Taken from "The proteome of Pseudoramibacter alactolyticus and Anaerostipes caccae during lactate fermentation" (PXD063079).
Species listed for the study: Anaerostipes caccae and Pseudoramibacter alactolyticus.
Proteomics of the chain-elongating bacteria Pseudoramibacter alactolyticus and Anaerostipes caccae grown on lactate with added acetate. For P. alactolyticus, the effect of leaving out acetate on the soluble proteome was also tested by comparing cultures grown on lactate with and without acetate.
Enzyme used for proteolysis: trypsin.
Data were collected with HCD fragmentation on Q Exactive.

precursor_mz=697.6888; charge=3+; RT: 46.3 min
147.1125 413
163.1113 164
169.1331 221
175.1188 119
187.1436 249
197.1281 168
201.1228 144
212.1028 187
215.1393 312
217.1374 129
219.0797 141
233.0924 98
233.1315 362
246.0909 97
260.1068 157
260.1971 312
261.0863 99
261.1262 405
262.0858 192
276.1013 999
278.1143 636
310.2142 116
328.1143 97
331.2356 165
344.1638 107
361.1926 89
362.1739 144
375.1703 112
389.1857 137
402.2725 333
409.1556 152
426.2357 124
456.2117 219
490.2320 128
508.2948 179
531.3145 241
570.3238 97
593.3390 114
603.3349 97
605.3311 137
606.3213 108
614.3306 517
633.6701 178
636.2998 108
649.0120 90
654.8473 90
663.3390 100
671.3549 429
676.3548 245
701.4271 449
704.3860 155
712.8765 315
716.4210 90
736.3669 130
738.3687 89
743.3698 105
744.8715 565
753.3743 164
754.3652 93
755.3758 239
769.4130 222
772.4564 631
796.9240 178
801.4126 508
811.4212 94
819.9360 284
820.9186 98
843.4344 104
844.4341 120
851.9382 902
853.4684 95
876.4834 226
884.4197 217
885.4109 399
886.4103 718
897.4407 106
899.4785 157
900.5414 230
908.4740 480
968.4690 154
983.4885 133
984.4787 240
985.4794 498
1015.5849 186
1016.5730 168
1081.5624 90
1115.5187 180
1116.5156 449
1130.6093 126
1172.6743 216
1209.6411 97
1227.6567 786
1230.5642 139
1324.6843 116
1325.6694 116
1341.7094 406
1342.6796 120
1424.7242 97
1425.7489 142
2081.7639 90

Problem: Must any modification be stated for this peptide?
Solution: Yes, report oxidation on M3 and oxidation on M7.

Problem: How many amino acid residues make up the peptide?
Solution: 20 residues in total.

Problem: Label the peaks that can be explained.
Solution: 147.1125 [y1] | 260.1971 [y2] | 331.2356 [y3] | 402.2725 [y4] | 531.3145 [y5] | 701.4271 [y7] | 772.4564 [y8] | 900.5414 [y9] | 1015.5849 [y10] | 508.2948 [y10 2+] | 1130.6093 [y11] | 1227.6567 [y12] | 614.3306 [y12 2+] | 1341.7094 [y13] | 671.3549 [y13 2+] | 744.8715 [y14 2+] | 801.4126 [y15 2+] | 851.9382 [y16 2+] | 908.4740 [y17 2+] | 276.1013 [b3] | 389.1857 [b4] | 490.2320 [b5] | 1209.6411 [y12-H2O] | 605.3311 [y12-H2O 2+] | 1324.6843 [y13-NH3] | 712.8765 [y14-CH4SO 2+] | 736.3669 [y14-NH3 2+] | 769.4130 [y15-CH4SO 2+] | 819.9360 [y16-CH4SO 2+] | 843.4344 [y16-NH3 2+] | 876.4834 [y17-CH4SO 2+] | 899.4785 [y17-H2O 2+] | 212.1028 [b3-CH4SO] | 426.2357 [b5-CH4SO] | 361.1926 [a4] | 676.3548 [parent-CH4SO 3+] | 187.1436 [LT-CO internal] | 197.1281 [LT-H2O internal] | 215.1393 [LT internal] | 219.0797 [AM[Oxidation] internal] | 233.1315 [M[Oxidation]L-CO internal] | 261.1262 [M[Oxidation]L internal] | 262.0858 [M[Oxidation]N internal] | 328.1143 [PDD internal] | 344.1638 [M[Oxidation]LT-H2O internal] | 362.1739 [M[Oxidation]LT internal] | 375.1703 [IM[Oxidation]N internal] | 456.2117 [PDDK internal]

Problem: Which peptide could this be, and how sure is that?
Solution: GAM[Oxidation]LTIM[Oxidation]NPDDKAGLEAALK
Confidence: near certain
Runners-up: -

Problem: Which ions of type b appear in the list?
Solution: b3, b4 and b5.